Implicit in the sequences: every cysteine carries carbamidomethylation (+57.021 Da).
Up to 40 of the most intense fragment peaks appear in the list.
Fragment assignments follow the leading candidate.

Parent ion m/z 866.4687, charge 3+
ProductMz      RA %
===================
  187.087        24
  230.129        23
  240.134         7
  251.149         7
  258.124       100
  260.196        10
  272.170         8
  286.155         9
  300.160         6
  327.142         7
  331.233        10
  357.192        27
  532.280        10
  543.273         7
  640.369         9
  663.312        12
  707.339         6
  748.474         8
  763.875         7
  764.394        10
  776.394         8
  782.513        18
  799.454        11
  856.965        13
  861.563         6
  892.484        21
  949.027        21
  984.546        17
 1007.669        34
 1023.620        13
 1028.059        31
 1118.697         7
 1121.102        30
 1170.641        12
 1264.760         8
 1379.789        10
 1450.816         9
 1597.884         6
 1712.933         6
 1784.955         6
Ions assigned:
- 260.196: y(2)
- 331.233: y(3)
- 782.513: y(7)
- 1007.669: y(9)
- 1264.760: y(11)
- 1379.789: y(12)
- 1450.816: y(13)
- 1597.884: y(14)
- 799.454: y(14) 2+
- 1712.933: y(15)
- 856.965: y(15) 2+
- 892.484: y(16) 2+
- 949.027: y(17) 2+
- 984.546: y(18) 2+
- 1028.059: y(19) 2+
- 1121.102: y(20) 2+
- 1170.641: y(21) 2+
- 258.124: b(2)
- 357.192: b(3)
- 543.273: b(4)
- 1118.697: y(10)-NH3
- 230.129: a(2)
- 286.155: internal-WV
Proposed sequence: AWVWSALADFADEQPKPQLLAIK
Match probability: 90%
Other candidates: n/a
Molecular formula: C123H185N29O33
Precursor mass error: +5.9 ppm
Matched intensity: 74%
Cleavages seen: 15 of 22
Protein match: Ran-specific GTPase-activating protein (100120568, A0A7M7LUZ9)
Neutral mass: 2596.384 Da
Order taken from the database: A1-W2, E13-Q14, P15-K16, P17-L20, I22-K23

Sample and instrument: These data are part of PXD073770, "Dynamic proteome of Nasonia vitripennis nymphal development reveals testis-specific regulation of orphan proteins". organism=Nasonia vitripennis. The peptides result from digestion with trypsin. Instrument for these spectra: Q Exactive HF.